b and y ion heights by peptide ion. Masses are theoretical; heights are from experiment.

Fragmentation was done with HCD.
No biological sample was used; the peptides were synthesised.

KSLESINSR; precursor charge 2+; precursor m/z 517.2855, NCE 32
175.119 = 22% = y1
216.134 = 7% = b2
262.151 = 2% = y2
329.218 = 2% = b3
376.194 = 7% = y3
489.278 = 7% = y4
576.310 = 36% = y5
705.353 = 38% = y6
818.437 = 44% = y7
859.452 = 2% = b8
905.469 = 100% = y8

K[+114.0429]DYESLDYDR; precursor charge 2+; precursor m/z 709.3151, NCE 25
175.119 = 16% = y1
290.146 = 8% = y2
358.172 = 42% = b2
453.209 = 32% = y3
521.235 = 25% = b3
568.236 = 29% = y4
650.278 = 24% = b4
681.320 = 36% = y5
737.310 = 8% = b5
768.352 = 71% = y6
850.394 = 11% = b6
897.395 = 47% = y7
965.421 = 12% = b7
1060.458 = 100% = y8
1128.484 = 4% = b8
1175.485 = 42% = y9
1243.511 = 5% = b9

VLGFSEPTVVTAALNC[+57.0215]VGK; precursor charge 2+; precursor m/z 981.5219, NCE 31
147.113 = 3% = y1
204.134 = 8% = y2
213.160 = 24% = b2
270.181 = 32% = b3
303.203 = 5% = y3
417.250 = 5% = b4
463.233 = 11% = y4
504.282 = 2% = b5
577.276 = 21% = y5
633.324 = 10% = b6
665.363 = 10% = y13 2+
690.360 = 20% = y6
730.377 = 4% = b7
761.397 = 25% = y7
831.425 = 2% = b8
832.435 = 20% = y8
930.493 = 4% = b9
933.482 = 44% = y9
1032.551 = 44% = y10
1131.619 = 11% = y11
1232.667 = 8% = y12
1329.719 = 100% = y13
1458.762 = 9% = y14
1545.794 = 12% = y15
1749.884 = 2% = y17

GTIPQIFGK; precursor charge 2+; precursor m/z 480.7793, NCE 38
147.113 = 20% = y1
159.076 = 14% = b2
204.134 = 42% = y2
345.203 = 36% = y6 2+
351.203 = 76% = y3
464.287 = 59% = y4
592.345 = 22% = y5
689.398 = 100% = y6
802.482 = 3% = y7

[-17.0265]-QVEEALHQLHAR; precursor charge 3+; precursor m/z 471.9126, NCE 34
175.119 = 15% = y1
192.111 = 3% = y3 2+
211.108 = 21% = b2
246.156 = 17% = y2
312.682 = 2% = y5 2+
340.150 = 11% = b3
381.212 = 100% = y6 2+
383.215 = 30% = y3
437.754 = 25% = y7 2+
469.193 = 4% = b4
473.272 = 34% = y8 2+
496.299 = 39% = y4
516.261 = 3% = b9 2+
537.794 = 23% = y9 2+
540.230 = 1% = b5
584.791 = 13% = b10 2+
602.315 = 20% = y10 2+
624.358 = 63% = y5
761.417 = 33% = y6
874.501 = 4% = y7
918.432 = 1% = b8
945.538 = 2% = y8

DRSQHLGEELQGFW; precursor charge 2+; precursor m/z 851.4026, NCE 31
205.097 = 36% = y1
272.135 = 3% = b2
352.166 = 20% = y2
359.167 = 2% = b3
397.699 = 4% = b7 2+
409.187 = 3% = y3
462.220 = 20% = b8 2+
487.226 = 12% = b4
526.741 = 100% = b9 2+
537.246 = 6% = y4
583.283 = 38% = b10 2+
624.285 = 29% = b5
647.313 = 52% = b11 2+
650.330 = 2% = y5
675.823 = 91% = b12 2+
737.369 = 33% = b6
749.358 = 16% = b13 2+
793.889 = 1% = y13 2+
794.390 = 7% = b7
923.433 = 12% = b8
1052.476 = 19% = b9
1165.560 = 16% = b10
1215.579 = 2% = y10
1293.618 = 6% = b11
1350.640 = 5% = b12

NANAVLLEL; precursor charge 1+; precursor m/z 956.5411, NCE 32
186.087 = 28% = b2
300.130 = 25% = b3
371.167 = 100% = b4
470.236 = 41% = b5
583.320 = 21% = b6
696.404 = 9% = b7
825.446 = 4% = b8

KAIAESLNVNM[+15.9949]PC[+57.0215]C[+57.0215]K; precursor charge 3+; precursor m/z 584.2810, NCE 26
147.113 = 5% = y1
200.139 = 2% = b2
282.617 = 16% = y4 2+
307.143 = 9% = y2
313.223 = 8% = b3
356.135 = 7% = y5 2+
357.213 = 3% = b7 2+
384.261 = 6% = b4
413.156 = 12% = y6 2+
414.235 = 9% = b8 2+
462.690 = 9% = y7 2+
463.769 = 8% = b9 2+
467.174 = 6% = y3
513.303 = 12% = b5
519.712 = 5% = y8 2+
520.790 = 8% = b10 2+
564.227 = 100% = y4
594.308 = 30% = b11 2+
600.335 = 26% = b6
711.262 = 25% = y5
713.419 = 25% = b7
825.305 = 65% = y6
827.462 = 68% = b8
924.374 = 12% = y7
926.531 = 17% = b9
1038.417 = 8% = y8
1040.573 = 7% = b10
1187.609 = 4% = b11

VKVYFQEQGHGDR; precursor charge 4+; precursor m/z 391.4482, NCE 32
175.119 = 54% = y1
228.171 = 20% = b2
242.617 = 44% = y4 2+
271.128 = 24% = y5 2+
290.146 = 10% = y2
327.239 = 13% = b3
335.157 = 8% = y6 2+
347.167 = 100% = y3
399.678 = 8% = y7 2+
463.707 = 5% = y8 2+
484.226 = 36% = y4
488.572 = 1% = y12 3+
490.302 = 13% = b4
537.242 = 10% = y9 2+
541.248 = 83% = y5
618.773 = 5% = y10 2+
637.371 = 3% = b5
669.306 = 24% = y6
798.349 = 17% = y7
926.407 = 9% = y8
1073.476 = 3% = y9

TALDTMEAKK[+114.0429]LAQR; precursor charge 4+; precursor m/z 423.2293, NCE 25
173.092 = 48% = b2
175.119 = 7% = y1
286.176 = 8% = b3
303.178 = 8% = y2
374.215 = 20% = y3
396.889 = 4% = y9 3+
401.203 = 12% = b4
429.269 = 14% = y6 2+
430.571 = 4% = y10 3+
464.788 = 48% = y7 2+
487.299 = 15% = y4
502.251 = 21% = b5
506.608 = 10% = y12 3+
529.309 = 88% = y8 2+
594.830 = 43% = y9 2+
645.353 = 68% = y10 2+
694.366 = 16% = b12 2+
702.867 = 100% = y11 2+
729.437 = 16% = y5
857.532 = 4% = y6

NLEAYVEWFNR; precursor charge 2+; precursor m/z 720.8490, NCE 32
175.119 = 9% = y1
228.134 = 65% = b2
289.162 = 8% = y2
357.177 = 42% = b3
428.214 = 15% = b4
436.230 = 14% = y3
591.277 = 5% = b5
622.310 = 36% = y4
690.346 = 2% = b6
751.352 = 57% = y5
850.421 = 61% = y6
1013.484 = 72% = y7
1084.521 = 94% = y8
1213.564 = 100% = y9

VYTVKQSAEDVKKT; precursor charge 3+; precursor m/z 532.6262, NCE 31
120.066 = 13% = y1
238.166 = 5% = y4 2+
248.160 = 17% = y2
263.139 = 27% = b2
295.679 = 4% = y5 2+
364.187 = 6% = b3
376.255 = 7% = y3
439.235 = 6% = y8 2+
475.324 = 7% = y4
567.312 = 28% = y10 2+
590.351 = 7% = y5
591.350 = 4% = b5
616.846 = 14% = y11 2+
667.370 = 100% = y12 2+
719.393 = 11% = y6
738.906 = 5% = b13 2+
748.901 = 46% = y13 2+
790.430 = 3% = y7
806.441 = 2% = b7
877.463 = 9% = y8
1005.521 = 5% = y9
1006.520 = 3% = b9

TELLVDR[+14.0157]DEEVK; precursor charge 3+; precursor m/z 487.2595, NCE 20
231.098 = 24% = b2
246.181 = 3% = y2
344.182 = 4% = b3
452.722 = 2% = y7 2+
457.266 = 1% = b4
502.256 = 10% = y8 2+
558.798 = 22% = y9 2+
607.799 = 1% = b10 2+
615.340 = 100% = y10 2+
679.862 = 11% = y11 2+

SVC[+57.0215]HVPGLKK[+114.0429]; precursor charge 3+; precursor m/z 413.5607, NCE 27
187.108 = 46% = b2
242.602 = 9% = b4 2+
261.156 = 13% = y1
292.136 = 8% = b5 2+
328.708 = 35% = y5 2+
347.138 = 9% = b3
369.174 = 9% = b7 2+
389.251 = 12% = y2
446.772 = 6% = y7 2+
484.197 = 79% = b4
489.763 = 18% = b9 2+
502.335 = 29% = y3
526.787 = 37% = y8 2+
559.356 = 13% = y4
576.321 = 4% = y9 2+
583.266 = 71% = b5
656.409 = 100% = y5
737.340 = 5% = b7
755.477 = 11% = y6
850.424 = 10% = b8
978.519 = 12% = b9